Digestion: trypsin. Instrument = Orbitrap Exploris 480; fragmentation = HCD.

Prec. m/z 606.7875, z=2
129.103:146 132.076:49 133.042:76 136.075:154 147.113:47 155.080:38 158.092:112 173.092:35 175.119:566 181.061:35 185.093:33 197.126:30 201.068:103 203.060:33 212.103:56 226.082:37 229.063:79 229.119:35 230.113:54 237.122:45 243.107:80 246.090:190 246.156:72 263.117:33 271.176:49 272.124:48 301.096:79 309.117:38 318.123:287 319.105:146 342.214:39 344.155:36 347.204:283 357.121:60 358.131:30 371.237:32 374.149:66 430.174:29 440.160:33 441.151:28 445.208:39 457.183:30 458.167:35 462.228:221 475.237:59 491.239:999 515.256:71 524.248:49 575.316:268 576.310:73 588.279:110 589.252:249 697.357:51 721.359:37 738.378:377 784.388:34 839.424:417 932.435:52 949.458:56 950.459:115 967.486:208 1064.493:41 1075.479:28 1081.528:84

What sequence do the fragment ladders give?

Precursor m/z 606.7875 at 2+ works out to 1211.560 Da neutral mass.

y series | from C-terminus | start H2O + H+ (19.018):
y1 175.119: +156.101 = R
y2 246.156: +71.037 = A
y3 347.204: +101.048 = T
y4 462.228: +115.024 = D
y5 575.316: +113.088 = L/I
y6 738.378: +163.062 = Y
y7 839.424: +101.046 = T
y8 967.486: +128.062 = Q
y9 1081.528: +114.042 = N
From the end of the y ladder to the whole peptide (MH+): 131.04 = M

Reading the b ions from the N-terminus, with a proton (1.007) as the start:
b2 246.090: +245.083 = a gap consistent with M + N
b3 374.149: +128.059 = Q

The peptide in the match is MNQTYLDTAR, at 1211.560 Da by calculation. Note that the steps do not separate L from I.

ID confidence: firm
Identified fragments: 175.119: y1, 246.156: y2, 347.204: y3, 462.228: y4, 575.316: y5, 738.378: y6, 839.424: y7, 967.486: y8, 1081.528: y9, 246.090: b2, 374.149: b3, 158.092: y1-NH3, 445.208: y4-NH3, 950.459: y8-NH3, 475.237: y8-H2O(2+), 1064.493: y9-NH3, 229.063: b2-NH3, 357.121: b3-NH3, 457.183: b4-H2O, 458.167: b4-NH3, 155.080: int(TA-H2O), 173.092: int(TA), 212.103: int(QT-H2O), 229.119: int(LD), 230.113: int(QT), 243.107: int(NQ), 344.155: int(NQT), 136.075: immonium Y